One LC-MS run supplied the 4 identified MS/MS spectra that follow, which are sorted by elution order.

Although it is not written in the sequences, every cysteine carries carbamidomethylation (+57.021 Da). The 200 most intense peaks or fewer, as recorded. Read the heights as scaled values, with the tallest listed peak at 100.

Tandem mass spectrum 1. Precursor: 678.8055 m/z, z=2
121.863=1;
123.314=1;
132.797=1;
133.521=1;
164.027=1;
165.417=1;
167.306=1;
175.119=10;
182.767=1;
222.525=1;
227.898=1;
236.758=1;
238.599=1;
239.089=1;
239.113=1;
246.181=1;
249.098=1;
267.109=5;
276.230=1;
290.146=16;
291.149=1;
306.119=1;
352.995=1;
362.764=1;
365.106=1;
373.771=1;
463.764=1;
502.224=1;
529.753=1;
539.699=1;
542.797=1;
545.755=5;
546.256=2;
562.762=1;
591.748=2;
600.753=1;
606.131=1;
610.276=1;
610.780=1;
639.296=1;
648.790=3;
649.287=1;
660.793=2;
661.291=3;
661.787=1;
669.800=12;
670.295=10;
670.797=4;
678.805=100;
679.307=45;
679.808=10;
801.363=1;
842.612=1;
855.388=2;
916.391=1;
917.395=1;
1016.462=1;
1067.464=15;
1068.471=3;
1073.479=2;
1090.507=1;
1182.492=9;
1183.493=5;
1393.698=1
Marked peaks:
* 175.12 = y1 +R
* 290.15 = y2 +D
* 502.22 = y4 +PD
* 1090.51 = y11
* 545.76 = y11++
* 610.28 = y12++ +E
* 267.11 = b2 +HE
* 855.39 = b9
* 1067.46 = b11 +PD
* 1182.49 = b12 +D
* 591.75 = b12++
* 1016.46 = y10-NH3
* 1073.48 = y11-NH3
* 249.10 = b2-H2O
* 306.12 = b3-H2O
* 239.11 = a2
* 669.80 = p-H2O++
* 678.81 = p++
* 291.15 = y2 13C
* 546.26 = y11++ 13C
* 610.78 = y12++ 13C
* 679.31 = p++ 13C
* 679.81 = p++ 13C2
* 1068.47 = b11 13C
* 1183.49 = b12 13C
Proposed peptide: HEGGFGGGRPDDR
Chance of being right: 90%
Modifications: none
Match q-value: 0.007
Observed mass: 1355.596 Da

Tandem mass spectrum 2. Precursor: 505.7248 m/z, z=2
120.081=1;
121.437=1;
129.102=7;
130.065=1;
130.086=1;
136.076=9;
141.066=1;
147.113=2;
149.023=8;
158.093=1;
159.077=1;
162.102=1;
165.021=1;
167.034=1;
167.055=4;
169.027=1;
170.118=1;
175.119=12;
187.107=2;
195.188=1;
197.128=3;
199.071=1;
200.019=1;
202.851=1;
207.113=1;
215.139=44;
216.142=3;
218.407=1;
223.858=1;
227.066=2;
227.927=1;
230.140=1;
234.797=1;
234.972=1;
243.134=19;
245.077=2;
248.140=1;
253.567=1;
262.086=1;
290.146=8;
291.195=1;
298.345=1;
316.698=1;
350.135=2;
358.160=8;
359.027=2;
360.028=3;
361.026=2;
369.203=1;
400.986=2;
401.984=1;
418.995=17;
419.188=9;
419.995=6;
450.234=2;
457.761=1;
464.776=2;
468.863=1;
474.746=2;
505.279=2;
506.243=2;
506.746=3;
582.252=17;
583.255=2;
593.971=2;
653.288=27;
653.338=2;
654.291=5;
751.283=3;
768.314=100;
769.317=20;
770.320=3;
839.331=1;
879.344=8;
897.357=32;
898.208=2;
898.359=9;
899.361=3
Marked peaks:
* 175.12 = y1 +R
* 290.15 = y2 +D
* 419.19 = y3 +E
* 582.25 = y4 +Y
* 653.29 = y5 +A
* 768.31 = y6 +D
* 897.36 = y7 +E
* 243.13 = b2 +LE
* 358.16 = b3 +D
* 158.09 = y1-NH3
* 751.28 = y6-NH3
* 879.34 = y7-H2O
* 215.14 = a2
* 227.07 = internal ED-H2O
* 245.08 = internal ED
* 350.14 = internal DAY
* 136.08 = Imm-Y
* 216.14 = a2 13C
* 583.26 = y4 13C
* 654.29 = y5 13C
* 769.32 = y6 13C
* 770.32 = y6 13C2
* 898.36 = y7 13C
* 899.36 = y7 13C2
Proposed peptide: LEDAYEDR
Chance of being right: 99%
Modifications: none
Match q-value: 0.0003
Observed mass: 1009.435 Da

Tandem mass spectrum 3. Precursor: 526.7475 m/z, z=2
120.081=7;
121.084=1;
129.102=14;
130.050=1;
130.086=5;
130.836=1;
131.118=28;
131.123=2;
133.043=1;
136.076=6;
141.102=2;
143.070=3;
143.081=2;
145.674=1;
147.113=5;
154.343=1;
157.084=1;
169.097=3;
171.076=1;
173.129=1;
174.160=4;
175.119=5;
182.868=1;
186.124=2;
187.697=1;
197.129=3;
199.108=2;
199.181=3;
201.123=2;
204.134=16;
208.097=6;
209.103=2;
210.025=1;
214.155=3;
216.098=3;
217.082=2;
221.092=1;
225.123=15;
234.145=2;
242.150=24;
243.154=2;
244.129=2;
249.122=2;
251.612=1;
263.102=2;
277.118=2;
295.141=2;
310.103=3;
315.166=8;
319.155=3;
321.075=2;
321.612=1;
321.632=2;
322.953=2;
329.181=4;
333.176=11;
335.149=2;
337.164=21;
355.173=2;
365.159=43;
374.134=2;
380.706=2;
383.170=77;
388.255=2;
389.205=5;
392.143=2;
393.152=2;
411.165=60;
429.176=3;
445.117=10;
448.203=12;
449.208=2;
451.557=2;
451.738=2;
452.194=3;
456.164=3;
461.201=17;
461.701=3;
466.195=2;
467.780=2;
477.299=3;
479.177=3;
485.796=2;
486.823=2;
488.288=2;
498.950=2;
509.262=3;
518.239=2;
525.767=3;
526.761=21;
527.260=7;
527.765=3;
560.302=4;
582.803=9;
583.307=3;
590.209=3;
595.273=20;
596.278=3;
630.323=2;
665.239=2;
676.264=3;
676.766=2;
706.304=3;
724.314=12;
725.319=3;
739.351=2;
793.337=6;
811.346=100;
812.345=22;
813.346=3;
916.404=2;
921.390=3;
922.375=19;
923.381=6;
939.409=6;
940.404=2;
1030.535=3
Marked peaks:
* 147.11 = y1 +K
* 204.13 = y2 +G
* 333.18 = y3 +E
* 448.20 = y4 +D
* 595.27 = y5 +F
* 724.31 = y6 +E
* 811.35 = y7 +S
* 939.41 = y8 +Q
* 242.15 = b2 +LQ
* 329.18 = b3 +S
* 129.10 = y1-H2O
* 130.09 = y1-NH3
* 186.12 = y2-H2O
* 315.17 = y3-H2O
* 706.30 = y6-H2O
* 793.34 = y7-H2O
* 921.39 = y8-H2O
* 922.38 = y8-NH3
* 461.20 = y8-H2O++
* 225.12 = b2-NH3
* 214.16 = a2
* 518.24 = p-NH3++
* 216.10 = internal QS
* 217.08 = internal SE
* 249.12 = internal EF-CO
* 263.10 = internal FD
* 277.12 = internal EF
* 374.13 = internal EFD-H2O
* 392.14 = internal EFD
* 479.18 = internal SEFD
* 120.08 = Imm-F
* 121.08 = Imm-F 13C
* 243.15 = b2 13C
* 449.21 = y4 13C
* 461.70 = y8-H2O++ 13C
* 596.28 = y5 13C
* 725.32 = y6 13C
* 812.35 = y7 13C
* 813.35 = y7 13C2
* 923.38 = y8-NH3 13C
Proposed peptide: LQSEFDEGK
Chance of being right: 99%
Modifications: none
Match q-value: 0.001
Observed mass: 1051.480 Da

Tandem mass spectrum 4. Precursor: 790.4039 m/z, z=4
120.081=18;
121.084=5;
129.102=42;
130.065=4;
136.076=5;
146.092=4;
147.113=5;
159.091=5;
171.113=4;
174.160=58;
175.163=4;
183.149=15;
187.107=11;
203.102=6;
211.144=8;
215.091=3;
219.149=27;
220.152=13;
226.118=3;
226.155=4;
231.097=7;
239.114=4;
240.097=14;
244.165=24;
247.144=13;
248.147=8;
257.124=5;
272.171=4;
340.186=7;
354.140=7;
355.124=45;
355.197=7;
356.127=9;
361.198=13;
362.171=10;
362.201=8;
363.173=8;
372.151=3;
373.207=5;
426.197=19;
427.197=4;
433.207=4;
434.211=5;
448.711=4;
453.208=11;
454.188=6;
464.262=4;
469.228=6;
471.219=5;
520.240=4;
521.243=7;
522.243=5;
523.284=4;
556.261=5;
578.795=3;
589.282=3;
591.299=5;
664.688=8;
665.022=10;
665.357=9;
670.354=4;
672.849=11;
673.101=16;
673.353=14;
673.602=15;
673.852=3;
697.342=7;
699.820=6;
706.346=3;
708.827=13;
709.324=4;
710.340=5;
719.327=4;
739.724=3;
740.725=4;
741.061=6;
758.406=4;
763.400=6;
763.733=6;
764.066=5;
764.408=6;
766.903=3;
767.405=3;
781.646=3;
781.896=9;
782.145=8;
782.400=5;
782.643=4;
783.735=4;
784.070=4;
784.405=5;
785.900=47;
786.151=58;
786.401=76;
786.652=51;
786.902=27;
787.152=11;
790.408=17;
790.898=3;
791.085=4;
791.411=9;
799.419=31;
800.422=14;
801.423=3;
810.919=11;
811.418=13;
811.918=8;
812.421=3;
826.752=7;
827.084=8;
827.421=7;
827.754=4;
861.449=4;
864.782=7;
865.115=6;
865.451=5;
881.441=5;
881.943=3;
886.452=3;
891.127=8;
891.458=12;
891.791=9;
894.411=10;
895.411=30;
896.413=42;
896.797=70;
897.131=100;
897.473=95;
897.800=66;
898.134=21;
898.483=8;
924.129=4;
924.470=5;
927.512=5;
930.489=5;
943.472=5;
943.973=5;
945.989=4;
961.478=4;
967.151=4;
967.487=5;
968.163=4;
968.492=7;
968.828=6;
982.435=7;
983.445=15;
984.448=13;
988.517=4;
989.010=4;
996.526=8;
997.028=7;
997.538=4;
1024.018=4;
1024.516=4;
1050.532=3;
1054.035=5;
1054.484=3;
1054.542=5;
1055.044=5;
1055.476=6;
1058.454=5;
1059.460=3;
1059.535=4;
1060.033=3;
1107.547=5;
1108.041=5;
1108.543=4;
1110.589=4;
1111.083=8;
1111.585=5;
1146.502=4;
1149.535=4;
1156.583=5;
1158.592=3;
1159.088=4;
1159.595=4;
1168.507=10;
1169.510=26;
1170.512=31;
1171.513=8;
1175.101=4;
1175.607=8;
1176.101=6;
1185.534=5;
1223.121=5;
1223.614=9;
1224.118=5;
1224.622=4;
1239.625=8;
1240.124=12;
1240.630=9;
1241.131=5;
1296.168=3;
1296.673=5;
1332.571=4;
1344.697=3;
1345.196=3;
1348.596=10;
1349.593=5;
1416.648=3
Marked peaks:
* 147.11 = y1 +K
* 244.17 = y2 +P
* 373.21 = y3 +E
* 187.11 = y3++
* 589.28 = y5 +TD
* 799.42 = y7 +PI
* 927.51 = y8 +K
* 464.26 = y8++
* 1156.58 = y10 +ND
* 578.80 = y10++
* 996.53 = y17++
* 664.69 = y17+++
* 1054.04 = y18++ +D
* 1110.59 = y19++ +L
* 740.73 = y19+++
* 1175.10 = y20++ +E
* 783.74 = y20+++
* 1239.63 = y21++ +E
* 826.75 = y21+++
* 1296.17 = y22++ +L
* 1344.70 = y23++ +P
* 896.80 = y23+++
* 968.16 = y25+++ +DV
* 257.12 = b2 +QQ
* 372.15 = b3 +D
* 471.22 = b4 +V
* 891.13 = b23+++
* 129.10 = y1-H2O
* 226.16 = y2-H2O
* 355.20 = y3-H2O
* 239.11 = b2-H2O
* 240.10 = b2-NH3
* 354.14 = b3-H2O
* 355.12 = b3-NH3
* 453.21 = b4-H2O
* 454.19 = b4-NH3
* 1149.54 = b10-H2O
* 886.45 = b15-H2O++
* 943.47 = b16-H2O++
* 1107.55 = b19-H2O++
* 785.90 = p-H2O++++
* 786.15 = p-NH3++++
* 790.41 = p++++
* 340.19 = internal PLE
* 469.23 = internal PLEE
* 556.26 = internal PITDE
* 697.34 = internal PLEELD
* 356.13 = b3-NH3 13C
* 665.02 = y17+++ 13C
* 665.36 = y17+++ 13C2
* 741.06 = y19+++ 13C
* 784.07 = y20+++ 13C
* 784.41 = y20+++ 13C2
* 786.40 = p-NH3++++ 13C
* 786.65 = p-NH3++++ 13C2
* 786.90 = p-NH3++++ 13C3
* 800.42 = y7 13C
* 801.42 = y7 13C2
* 827.08 = y21+++ 13C
* 827.42 = y21+++ 13C2
* 827.75 = y21+++ 13C3
* 891.46 = b23+++ 13C
* 891.79 = b23+++ 13C2
* 897.13 = y23+++ 13C
* 897.47 = y23+++ 13C2
* 897.80 = y23+++ 13C3
* 943.97 = b16-H2O++ 13C
* 968.49 = y25+++ 13C
* 968.83 = y25+++ 13C2
* 997.03 = y17++ 13C
* 997.54 = y17++ 13C2
* 1054.54 = y18++ 13C
* 1055.04 = y18++ 13C2
* 1108.04 = b19-H2O++ 13C
* 1108.54 = b19-H2O++ 13C2
* 1111.08 = y19++ 13C
* 1111.59 = y19++ 13C2
* 1175.61 = y20++ 13C
* 1176.10 = y20++ 13C2
* 1240.12 = y21++ 13C
* 1240.63 = y21++ 13C2
* 1241.13 = y21++ 13C3
* 1296.67 = y22++ 13C
* 1345.20 = y23++ 13C
Proposed peptide: QQDVPLEELDQRPQINVNDKPITDEPK
Chance of being right: 99%
Modifications: none
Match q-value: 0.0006
Observed mass: 3157.586 Da

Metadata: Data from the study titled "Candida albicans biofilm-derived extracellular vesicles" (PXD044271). Origin (species): Candida albicans. Sample conditions: strain: SC5314; material: biofilm-derived extracellular vesicles; medium: RPMI 1640 with HEPES; time: 48 h biofilm growth. Digestion enzyme: trypsin. MS/MS acquired on Q Exactive HF.